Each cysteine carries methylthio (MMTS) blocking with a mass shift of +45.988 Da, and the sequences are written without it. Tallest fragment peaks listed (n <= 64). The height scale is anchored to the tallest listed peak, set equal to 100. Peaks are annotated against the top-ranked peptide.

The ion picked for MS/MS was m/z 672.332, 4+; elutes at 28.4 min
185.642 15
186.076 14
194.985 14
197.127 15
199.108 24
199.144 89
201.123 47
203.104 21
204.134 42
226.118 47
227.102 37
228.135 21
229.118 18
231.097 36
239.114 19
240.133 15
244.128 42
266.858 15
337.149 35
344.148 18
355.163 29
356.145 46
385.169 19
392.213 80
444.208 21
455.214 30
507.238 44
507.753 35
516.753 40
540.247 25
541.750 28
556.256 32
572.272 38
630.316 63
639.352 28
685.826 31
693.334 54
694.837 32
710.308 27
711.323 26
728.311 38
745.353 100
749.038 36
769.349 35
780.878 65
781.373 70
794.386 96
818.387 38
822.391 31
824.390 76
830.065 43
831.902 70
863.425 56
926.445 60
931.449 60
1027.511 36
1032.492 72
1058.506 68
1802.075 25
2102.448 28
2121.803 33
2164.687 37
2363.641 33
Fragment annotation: y2 +GK 204.134, y4 +ST 392.213, y5 +D 507.238, y7 +SV 693.334, y8 +T 794.386, y9 +H 931.449, y10 +T 1032.492, y10^2 516.753, y12^2 +VQ 630.316, y13^2 +E 694.837, y14^2 +T 745.353, y15^2 +A 780.878, y20^2 1058.506, y23^3 +EDK 830.065, b2 +VV 199.144, b8 926.445, y10-18^2 507.753, y11-17^2 572.272, y13-18^2 685.826, y16-18^2 822.391, b8-17^2 455.214, internal-PE-28 199.108, internal-VT 201.123, internal-TE-28 203.104, internal-PE 227.102, internal-VQ 228.135, internal-VE 229.118, internal-TE 231.097, internal-TH 239.114, internal-DK 244.128, internal-PEE 356.145, y15^2 13C 781.373
Suggested sequence: VVEDKPEEVTATEVQTHTSVDSTGK [99%]
Calculated mass: 2685.2981 Da | Intensity explained: 62% | Bond coverage: 14 of 24 | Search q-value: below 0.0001 | Observed mass: 2685.299 Da | Stretches of unproven order: E3-K5, P6-E8, V9-T10, V14-Q15, S19-V20, S22-T23, G24-K25

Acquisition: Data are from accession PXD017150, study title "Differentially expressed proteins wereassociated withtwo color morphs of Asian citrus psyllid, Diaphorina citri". Species: Diaphorina citri. The proteins had been digested by trypsin. Instrument | Q Exactive.